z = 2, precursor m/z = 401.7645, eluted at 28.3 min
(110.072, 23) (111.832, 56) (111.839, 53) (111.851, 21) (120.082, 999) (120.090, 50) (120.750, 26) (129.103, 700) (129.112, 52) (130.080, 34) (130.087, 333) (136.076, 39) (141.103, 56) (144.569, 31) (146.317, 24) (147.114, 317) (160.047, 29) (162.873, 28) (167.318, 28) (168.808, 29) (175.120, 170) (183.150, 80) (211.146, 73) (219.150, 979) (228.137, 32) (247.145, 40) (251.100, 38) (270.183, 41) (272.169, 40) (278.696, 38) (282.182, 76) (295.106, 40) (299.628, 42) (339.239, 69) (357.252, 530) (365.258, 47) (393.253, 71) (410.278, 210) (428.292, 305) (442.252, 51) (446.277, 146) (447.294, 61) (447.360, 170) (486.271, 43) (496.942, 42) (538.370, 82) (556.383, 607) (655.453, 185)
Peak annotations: 120.082 Imm-F; 219.150 a2; 129.103 y1-H2O; 556.383 y5; 357.252 y3; 130.087 y1-NH3; 147.114 y1; 428.292 y4; 410.278 y4-H2O; 655.453 y6; 446.277 b4; 183.150 int. PL-CO; 282.182 int. APL; 211.146 int. PL; 393.253 precursor-NH3²⁺; 339.239 y3-H2O; 270.183 y5-NH3²⁺; 272.169 b5²⁺; 247.145 b2; 278.696 y5²⁺
Candidate: FVKAPLK
Assignment confidence: near certain, 99%
Molecular formula: C40H67N9O8
Mass error: +4.0 ppm
Share of listed intensity explained: 81%
Bond coverage: 6 of 6
Source protein: B-cell differentiation antigen CD72 (CD72, P21854)
Location: 12-18
Species: Homo sapiens
Precursor neutral mass: 801.514 Da

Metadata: The sample was obtained from Homo sapiens. The protein sample was treated with trypsin for digestion. Ions fragmented via HCD.